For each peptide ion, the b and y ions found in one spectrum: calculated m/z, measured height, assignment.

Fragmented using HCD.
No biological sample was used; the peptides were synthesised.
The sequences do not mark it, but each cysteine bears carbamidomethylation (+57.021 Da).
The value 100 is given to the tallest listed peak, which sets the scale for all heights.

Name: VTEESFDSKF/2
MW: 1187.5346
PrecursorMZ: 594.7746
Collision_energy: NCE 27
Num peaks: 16
166.086 11 y(1)
201.123 51 b(2)
294.181 9 y(2)
330.166 3 b(3)
381.213 24 y(3)
459.209 5 b(4)
496.240 16 y(4)
545.240 10 y(9)²⁺
546.241 4 b(5)
643.309 17 y(5)
730.341 41 y(6)
808.336 4 b(7)
859.383 48 y(7)
895.368 3 b(8)
988.426 100 y(8)
1089.474 63 y(9)

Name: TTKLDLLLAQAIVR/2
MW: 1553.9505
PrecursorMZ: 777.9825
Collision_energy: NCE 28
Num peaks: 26
175.119 14 y(1)
203.103 10 b(2)
274.187 11 y(2)
331.198 23 b(3)
387.271 9 y(3)
444.282 45 b(4)
458.309 15 y(4)
559.309 37 b(5)
586.367 30 y(5)
657.404 81 y(6)
672.393 31 b(6)
676.935 92 y(12)²⁺
727.459 11 y(13)²⁺
770.488 100 y(7)
785.477 37 b(7)
883.572 69 y(8)
898.561 25 b(8)
969.598 9 b(9)
996.656 40 y(9)
1097.656 4 b(10)
1111.683 83 y(10)
1168.694 4 b(11)
1224.767 56 y(11)
1281.778 3 b(12)
1352.862 6 y(12)
1380.846 3 b(13)

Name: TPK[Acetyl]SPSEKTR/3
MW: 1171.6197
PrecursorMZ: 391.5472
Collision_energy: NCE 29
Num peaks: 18
175.119 13 y(1)
199.108 7 b(2)
202.634 10 y(3)²⁺
267.156 3 y(4)²⁺
276.167 33 y(2)
310.672 7 y(5)²⁺
359.198 40 y(6)²⁺
369.213 7 b(3)
402.714 47 y(7)²⁺
404.262 43 y(3)
456.245 13 b(4)
487.767 50 y(8)²⁺
533.304 27 y(4)
536.293 100 y(9)²⁺
620.336 23 y(5)
717.389 73 y(6)
804.421 50 y(7)
974.527 13 y(8)

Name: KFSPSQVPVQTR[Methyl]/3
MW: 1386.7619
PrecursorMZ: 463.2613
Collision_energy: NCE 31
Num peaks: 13
189.135 4 y(1)
276.171 2 b(2)
290.182 2 y(2)
307.685 27 y(5)²⁺
363.203 4 b(3)
418.241 17 y(3)
460.255 1 b(4)
517.309 13 y(4)
547.287 7 b(5)
614.362 100 y(5)
675.346 32 b(6)
713.430 4 y(6)
774.414 7 b(7)